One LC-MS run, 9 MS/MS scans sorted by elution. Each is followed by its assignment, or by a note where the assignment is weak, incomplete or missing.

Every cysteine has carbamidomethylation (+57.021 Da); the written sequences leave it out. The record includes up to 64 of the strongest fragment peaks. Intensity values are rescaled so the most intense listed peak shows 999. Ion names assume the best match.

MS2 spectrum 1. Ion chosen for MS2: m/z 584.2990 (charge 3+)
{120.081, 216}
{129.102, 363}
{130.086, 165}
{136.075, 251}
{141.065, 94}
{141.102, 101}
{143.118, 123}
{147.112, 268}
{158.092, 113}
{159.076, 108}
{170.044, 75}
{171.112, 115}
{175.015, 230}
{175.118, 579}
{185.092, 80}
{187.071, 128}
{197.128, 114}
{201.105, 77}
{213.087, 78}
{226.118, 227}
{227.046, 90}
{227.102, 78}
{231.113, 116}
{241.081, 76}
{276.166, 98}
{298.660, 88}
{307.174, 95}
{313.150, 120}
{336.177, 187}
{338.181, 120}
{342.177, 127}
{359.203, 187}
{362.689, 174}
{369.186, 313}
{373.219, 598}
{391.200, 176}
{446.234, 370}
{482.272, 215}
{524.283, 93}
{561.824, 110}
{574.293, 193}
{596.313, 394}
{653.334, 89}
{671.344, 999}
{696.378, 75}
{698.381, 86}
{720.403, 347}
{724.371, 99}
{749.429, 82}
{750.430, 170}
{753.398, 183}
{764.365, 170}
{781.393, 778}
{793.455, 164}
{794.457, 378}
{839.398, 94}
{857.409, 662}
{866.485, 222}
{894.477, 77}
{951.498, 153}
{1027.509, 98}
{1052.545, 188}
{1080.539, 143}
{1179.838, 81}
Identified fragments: int(GI-CO) (143.118), y1-NH3 (158.092), int(AD-CO) (159.076), int(GI) (171.112), y1 (175.118), int(SP) (185.092), int(AD) (187.071), int(PQ) (226.118), int(EP) (227.102), b5 2+ (298.660), int(PQS) (313.150), y6 2+ (336.177), y3-NH3 (342.177), y3 (359.203), b6 2+ (362.689), b3 (369.186), b7 2+ (391.200), y4 (446.234), b4 (482.272), y5 (574.293), b5 (596.313), b12 2+ (653.334), y6 (671.344), a6 (696.378), b6 (724.371), a7 (753.398), b7-NH3 (764.365), b7 (781.393), y8-H2O (839.398), y8 (857.409), a8 (866.485), b8 (894.477), b9 (951.498), y10 (1027.509), a10 (1052.545), b10 (1080.539)
Proposed peptide: [+26.0157]-RADLNQGIGEPQSPSR
Est. probability: 0.75
Precursor neutral mass: 1749.875 Da

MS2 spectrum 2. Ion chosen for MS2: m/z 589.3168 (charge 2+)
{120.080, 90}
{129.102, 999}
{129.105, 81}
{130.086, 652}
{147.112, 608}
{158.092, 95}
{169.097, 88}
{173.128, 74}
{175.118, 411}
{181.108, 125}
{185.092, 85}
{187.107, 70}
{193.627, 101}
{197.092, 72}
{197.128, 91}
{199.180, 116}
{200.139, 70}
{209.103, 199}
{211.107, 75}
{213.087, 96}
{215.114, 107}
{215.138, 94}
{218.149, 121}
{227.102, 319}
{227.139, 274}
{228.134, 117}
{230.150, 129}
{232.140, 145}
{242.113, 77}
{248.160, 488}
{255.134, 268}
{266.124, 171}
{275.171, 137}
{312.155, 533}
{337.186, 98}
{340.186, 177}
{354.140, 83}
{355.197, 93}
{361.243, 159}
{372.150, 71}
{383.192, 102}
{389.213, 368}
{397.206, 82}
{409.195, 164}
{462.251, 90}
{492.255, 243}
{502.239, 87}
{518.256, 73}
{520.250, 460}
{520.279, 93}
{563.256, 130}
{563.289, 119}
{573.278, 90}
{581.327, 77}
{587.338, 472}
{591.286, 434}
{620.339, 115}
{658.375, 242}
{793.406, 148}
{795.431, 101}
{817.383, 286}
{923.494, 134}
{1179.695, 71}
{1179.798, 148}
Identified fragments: y1-H2O (129.102), y1-NH3 (130.086), y1 (147.112), int(AP) (169.097), int(AH-CO) (181.108), int(LT-H2O) (197.128), int(AH) (209.103), int(LT) (215.138), int(PE) (227.102), a2 (227.139), y2-H2O (230.150), y2 (248.160), b2 (255.134), int(GAH) (266.124), b3 (312.155), int(PEL) (340.186), a4 (355.197), y3 (361.243), b4 (383.192), y7-H2O 2+ (389.213), b8 2+ (409.195), y9 2+ (462.251), a5 (492.255), b5-H2O (502.239), b5 (520.250), a6 (563.289), b6-H2O (573.278), y5 (587.338), b6 (591.286), y6 (658.375), y7 (795.431), b8 (817.383), y9 (923.494)
Proposed peptide: [+26.0157]-LDGAHAPELTK
Est. probability: 0.90
Mods: an acetaldehyde adduct on the N-terminus
Precursor neutral mass: 1176.619 Da

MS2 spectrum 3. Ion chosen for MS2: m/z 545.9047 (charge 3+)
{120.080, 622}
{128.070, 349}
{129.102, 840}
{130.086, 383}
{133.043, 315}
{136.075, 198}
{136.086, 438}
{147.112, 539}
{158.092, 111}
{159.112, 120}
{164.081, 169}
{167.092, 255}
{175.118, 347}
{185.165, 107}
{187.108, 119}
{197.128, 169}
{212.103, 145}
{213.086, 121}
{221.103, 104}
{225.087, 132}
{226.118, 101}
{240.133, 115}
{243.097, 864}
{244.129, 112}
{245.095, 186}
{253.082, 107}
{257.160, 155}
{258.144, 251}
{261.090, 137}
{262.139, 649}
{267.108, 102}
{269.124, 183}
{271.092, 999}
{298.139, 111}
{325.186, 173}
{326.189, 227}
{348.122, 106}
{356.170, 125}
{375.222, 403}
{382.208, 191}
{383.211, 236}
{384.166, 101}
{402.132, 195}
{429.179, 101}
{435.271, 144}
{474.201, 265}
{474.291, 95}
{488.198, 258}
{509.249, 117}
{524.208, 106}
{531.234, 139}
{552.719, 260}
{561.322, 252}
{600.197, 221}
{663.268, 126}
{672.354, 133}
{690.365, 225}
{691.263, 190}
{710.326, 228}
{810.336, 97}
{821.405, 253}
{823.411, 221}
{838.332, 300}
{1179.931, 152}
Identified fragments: immonium F (120.080), y1-H2O (129.102), y1-NH3 (130.086), immonium C(cam) (133.043), immonium Y (136.075), a1 (136.086), y1 (147.112), b1 (164.081), b2 (221.103), y2-H2O (257.160), y2-NH3 (258.144), a3 (356.170), b3 (384.166), b7 2+ (488.198), b4 (531.234), b8 2+ (552.719), a5 (663.268), b5 (691.263), a6 (810.336), b6 (838.332)
Proposed peptide: [+26.0157]-HGYFCFHEAADQK
Est. probability: 0.85
Mods: an acetaldehyde adduct on the N-terminus
Precursor neutral mass: 1634.692 Da

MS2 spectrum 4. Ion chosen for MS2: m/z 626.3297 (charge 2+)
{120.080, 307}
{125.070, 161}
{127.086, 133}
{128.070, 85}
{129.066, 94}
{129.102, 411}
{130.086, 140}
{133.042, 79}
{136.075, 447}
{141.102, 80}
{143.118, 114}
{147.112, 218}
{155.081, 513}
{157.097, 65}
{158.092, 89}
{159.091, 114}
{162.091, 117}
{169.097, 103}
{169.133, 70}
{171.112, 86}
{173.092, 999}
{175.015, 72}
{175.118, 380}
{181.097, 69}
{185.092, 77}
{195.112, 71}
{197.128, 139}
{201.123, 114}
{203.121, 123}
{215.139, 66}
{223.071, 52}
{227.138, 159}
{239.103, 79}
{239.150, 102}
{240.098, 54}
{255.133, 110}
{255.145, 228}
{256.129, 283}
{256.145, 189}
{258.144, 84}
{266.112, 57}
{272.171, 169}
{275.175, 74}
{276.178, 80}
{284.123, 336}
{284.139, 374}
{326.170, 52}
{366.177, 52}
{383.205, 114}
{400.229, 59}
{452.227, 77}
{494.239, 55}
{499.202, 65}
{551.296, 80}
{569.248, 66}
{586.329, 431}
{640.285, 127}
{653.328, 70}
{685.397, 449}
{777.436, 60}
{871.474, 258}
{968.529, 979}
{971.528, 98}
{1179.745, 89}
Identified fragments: a1 (128.070), y1-NH3 (158.092), immonium W (159.091), y1 (175.118), y2-NH3 (255.145), a2 (256.129), b2-H2O (266.112), y2 (272.171), b2 (284.123), y3-NH3 (383.205), y3 (400.229), y5 (586.329), y6 (685.397), y7 (871.474), y8 (968.529)
Proposed peptide: [+26.0157]-EQPWVSVQPR
Est. probability: 0.85
Mods: an acetaldehyde adduct on the N-terminus
Precursor neutral mass: 1250.645 Da

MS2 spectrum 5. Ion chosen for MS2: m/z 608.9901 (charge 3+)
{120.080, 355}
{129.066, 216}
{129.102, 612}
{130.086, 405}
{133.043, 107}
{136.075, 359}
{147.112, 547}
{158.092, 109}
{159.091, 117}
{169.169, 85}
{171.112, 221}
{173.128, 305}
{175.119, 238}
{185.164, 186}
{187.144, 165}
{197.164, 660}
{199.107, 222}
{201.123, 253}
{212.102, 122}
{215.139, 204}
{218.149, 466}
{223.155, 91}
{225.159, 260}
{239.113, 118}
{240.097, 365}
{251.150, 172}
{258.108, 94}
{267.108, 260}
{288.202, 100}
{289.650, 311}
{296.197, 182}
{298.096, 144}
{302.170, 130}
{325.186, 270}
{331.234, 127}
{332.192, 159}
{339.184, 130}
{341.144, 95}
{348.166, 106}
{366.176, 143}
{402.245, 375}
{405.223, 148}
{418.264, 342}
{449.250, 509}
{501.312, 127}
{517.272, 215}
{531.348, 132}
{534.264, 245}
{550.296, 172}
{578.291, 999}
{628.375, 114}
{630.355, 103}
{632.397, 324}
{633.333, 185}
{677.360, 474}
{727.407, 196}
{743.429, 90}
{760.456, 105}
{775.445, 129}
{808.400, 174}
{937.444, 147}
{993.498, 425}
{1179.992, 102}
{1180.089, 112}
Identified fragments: y1-H2O (129.102), y1-NH3 (130.086), y1 (147.112), a2 (171.112), b2 (199.107), y2-NH3 (201.123), y2 (218.149), b5 2+ (289.650), int(TIS) (302.170), y3 (331.234), b6 2+ (339.184), int(HEV-H2O) (348.166), int(HEV) (366.176), y4 (418.264), b4 (449.250), y5 (531.348), a5 (550.296), b5 (578.291), y6 (632.397), b6 (677.360), y7-NH3 (743.429), y7 (760.456), b7 (808.400), b8 (937.444)
Proposed peptide: [+26.0157]-TAIHEVMEQQTISIAK
Est. probability: 0.85
Mods: an acetaldehyde adduct on the N-terminus
Precursor neutral mass: 1823.948 Da

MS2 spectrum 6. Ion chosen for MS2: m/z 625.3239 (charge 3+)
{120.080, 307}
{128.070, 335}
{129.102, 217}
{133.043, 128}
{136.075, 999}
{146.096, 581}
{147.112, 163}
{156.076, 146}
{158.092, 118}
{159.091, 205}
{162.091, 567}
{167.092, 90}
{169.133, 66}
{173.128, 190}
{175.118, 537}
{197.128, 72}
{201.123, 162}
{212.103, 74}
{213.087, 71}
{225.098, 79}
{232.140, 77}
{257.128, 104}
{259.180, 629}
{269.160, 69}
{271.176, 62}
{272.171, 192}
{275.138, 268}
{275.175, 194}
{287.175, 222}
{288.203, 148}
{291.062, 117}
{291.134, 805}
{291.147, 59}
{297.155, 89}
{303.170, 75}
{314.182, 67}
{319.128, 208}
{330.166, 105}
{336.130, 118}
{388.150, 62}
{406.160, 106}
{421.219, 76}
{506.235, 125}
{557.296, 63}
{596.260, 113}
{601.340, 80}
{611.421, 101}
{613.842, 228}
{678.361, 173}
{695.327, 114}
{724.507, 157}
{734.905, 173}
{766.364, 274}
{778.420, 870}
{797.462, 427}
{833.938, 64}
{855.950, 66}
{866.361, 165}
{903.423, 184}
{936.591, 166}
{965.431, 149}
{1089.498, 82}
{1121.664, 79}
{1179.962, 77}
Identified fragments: immonium C(cam) (133.043), immonium Y (136.075), y1-NH3 (158.092), a1 (162.091), int(PV-CO) (169.133), int(SL-CO) (173.128), y1 (175.118), int(PV) (197.128), int(SL) (201.123), y2 (232.140), a2 (291.134), b2 (319.128), int(ESL) (330.166), b3-H2O (388.150), b3 (406.160), y9 2+ (557.296), y5 (601.340), y10 2+ (613.842), y11 2+ (678.361), y12 2+ (734.905), y13 2+ (778.420), y7 (797.462), y14-H2O 2+ (833.938)
Proposed peptide: [+26.0157]-YESLELCRPVLQQGR
Est. probability: 0.70
Precursor neutral mass: 1872.950 Da

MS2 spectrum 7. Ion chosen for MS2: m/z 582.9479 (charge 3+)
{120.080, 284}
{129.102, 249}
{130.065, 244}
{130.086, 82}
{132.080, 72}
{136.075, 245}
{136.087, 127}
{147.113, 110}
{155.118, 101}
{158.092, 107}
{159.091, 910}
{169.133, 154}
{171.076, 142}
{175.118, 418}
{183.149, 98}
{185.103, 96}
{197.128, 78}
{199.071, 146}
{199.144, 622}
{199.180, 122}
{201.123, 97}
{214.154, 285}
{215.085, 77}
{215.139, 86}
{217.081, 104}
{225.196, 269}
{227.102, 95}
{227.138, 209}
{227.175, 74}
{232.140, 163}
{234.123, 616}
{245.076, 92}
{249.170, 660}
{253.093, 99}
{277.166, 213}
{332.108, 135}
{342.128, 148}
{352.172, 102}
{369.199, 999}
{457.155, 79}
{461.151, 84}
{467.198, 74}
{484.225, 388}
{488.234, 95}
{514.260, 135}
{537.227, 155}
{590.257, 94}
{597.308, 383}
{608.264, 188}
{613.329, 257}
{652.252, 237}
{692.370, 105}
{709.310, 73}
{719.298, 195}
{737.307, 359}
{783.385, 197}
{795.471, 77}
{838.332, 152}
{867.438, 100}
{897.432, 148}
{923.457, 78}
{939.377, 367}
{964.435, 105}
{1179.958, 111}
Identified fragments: y1-NH3 (158.092), immonium W (159.091), y1 (175.118), y3 2+ (185.103), int(TD-H2O) (199.071), int(TD) (217.081), y2 (232.140), int(DE) (245.076), a2 (249.170), int(DH) (253.093), b2 (277.166), int(TDD) (332.108), y3-NH3 (352.172), y3 (369.199), int(TDDE) (461.151), y4-NH3 (467.198), y4 (484.225), b5-H2O (590.257), y5 (597.308), b5 (608.264), a6 (709.310), b6-H2O (719.298), b6 (737.307), y6 (783.385), y7 (897.432), b8 (964.435)
Proposed peptide: [+26.0157]-LHTDDELNWLDHGR
Est. probability: 0.90
Mods: an acetaldehyde adduct on the N-terminus
Precursor neutral mass: 1745.822 Da

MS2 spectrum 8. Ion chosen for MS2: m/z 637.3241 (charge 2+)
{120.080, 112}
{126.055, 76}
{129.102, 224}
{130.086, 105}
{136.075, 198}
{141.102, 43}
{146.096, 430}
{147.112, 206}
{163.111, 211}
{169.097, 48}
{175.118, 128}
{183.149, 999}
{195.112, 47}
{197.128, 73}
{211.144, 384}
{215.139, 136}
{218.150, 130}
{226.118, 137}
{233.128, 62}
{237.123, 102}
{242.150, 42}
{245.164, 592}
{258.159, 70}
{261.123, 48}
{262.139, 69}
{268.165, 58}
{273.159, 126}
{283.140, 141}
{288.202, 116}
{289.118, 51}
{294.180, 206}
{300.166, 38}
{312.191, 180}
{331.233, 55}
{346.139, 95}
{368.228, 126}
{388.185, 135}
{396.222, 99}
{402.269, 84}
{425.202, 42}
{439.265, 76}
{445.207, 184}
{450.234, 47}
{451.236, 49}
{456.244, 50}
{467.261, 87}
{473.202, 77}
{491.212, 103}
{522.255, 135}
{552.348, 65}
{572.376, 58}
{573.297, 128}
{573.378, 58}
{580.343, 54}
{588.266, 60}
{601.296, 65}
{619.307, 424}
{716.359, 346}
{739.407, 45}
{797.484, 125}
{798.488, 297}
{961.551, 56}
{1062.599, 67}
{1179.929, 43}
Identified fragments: immonium F (120.080), y1-H2O (129.102), y1-NH3 (130.086), immonium Y (136.075), y1 (147.112), a2 (245.164), y2 (262.139), int(GIP) (268.165), b2 (273.159), b3 (388.185), y3 (425.202), b4 (445.207), int(PPYD) (473.202), y4 (522.255), y5-H2O (601.296), y5 (619.307), y6 (716.359)
Proposed peptide: [+26.0157]-VFDGIPPPYDK
Est. probability: 0.90
Mods: an acetaldehyde adduct on the N-terminus
Precursor neutral mass: 1272.634 Da

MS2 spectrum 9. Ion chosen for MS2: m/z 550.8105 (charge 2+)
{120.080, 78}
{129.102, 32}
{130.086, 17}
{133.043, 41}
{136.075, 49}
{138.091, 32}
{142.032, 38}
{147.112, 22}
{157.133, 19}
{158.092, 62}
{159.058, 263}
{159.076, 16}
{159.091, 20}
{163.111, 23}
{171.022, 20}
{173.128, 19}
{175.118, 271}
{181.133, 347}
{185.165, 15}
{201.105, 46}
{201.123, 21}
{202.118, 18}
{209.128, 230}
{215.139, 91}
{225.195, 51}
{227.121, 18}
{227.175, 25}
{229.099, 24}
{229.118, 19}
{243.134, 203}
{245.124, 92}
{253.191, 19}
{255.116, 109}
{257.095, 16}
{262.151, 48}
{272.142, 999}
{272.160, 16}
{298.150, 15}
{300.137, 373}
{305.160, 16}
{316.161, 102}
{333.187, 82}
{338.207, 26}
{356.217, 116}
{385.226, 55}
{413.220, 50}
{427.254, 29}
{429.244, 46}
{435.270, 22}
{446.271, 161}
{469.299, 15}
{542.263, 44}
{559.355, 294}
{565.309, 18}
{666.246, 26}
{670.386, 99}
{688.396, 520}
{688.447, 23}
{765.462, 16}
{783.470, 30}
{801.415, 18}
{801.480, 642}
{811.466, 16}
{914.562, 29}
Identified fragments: immonium C(cam) (133.043), y1-NH3 (158.092), a1 (159.058), int(AS) (159.076), y1 (175.118), int(IE-CO) (215.139), int(LI) (227.175), int(IE) (243.134), y2-NH3 (245.124), y2 (262.151), a2 (272.142), int(LAS) (272.160), b2 (300.137), y3-NH3 (316.161), y3 (333.187), int(LIE-H2O) (338.207), int(LIE) (356.217), a3 (385.226), b3 (413.220), int(EILA) (427.254), y4-NH3 (429.244), y4 (446.271), int(LIEI) (469.299), b4 (542.263), y5 (559.355), y6-H2O (670.386), y6 (688.396), y7-H2O (783.470), y7 (801.480), y8 (914.562)
Proposed peptide: [+26.0157]-CLIEILASR
Est. probability: 0.90
Mods: an acetaldehyde adduct on the N-terminus
Precursor neutral mass: 1099.606 Da

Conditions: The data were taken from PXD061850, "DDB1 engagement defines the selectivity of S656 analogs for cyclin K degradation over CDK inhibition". In terms of species, the sample is from Homo sapiens. The study characterises S656, a molecular glue degrader that drives CRL4-dependent degradation of cyclin K, found in a phenotypic screen of primary acute myeloid leukemia specimens. Whole-proteome mass spectrometry compared OCI-AML5 cells treated for 5 hours with 8 µM S656 or DMSO vehicle in biological triplicate. Proteins were proteolysed with trypsin. Note that the data were acquired on Q Exactive HF with HCD fragmentation.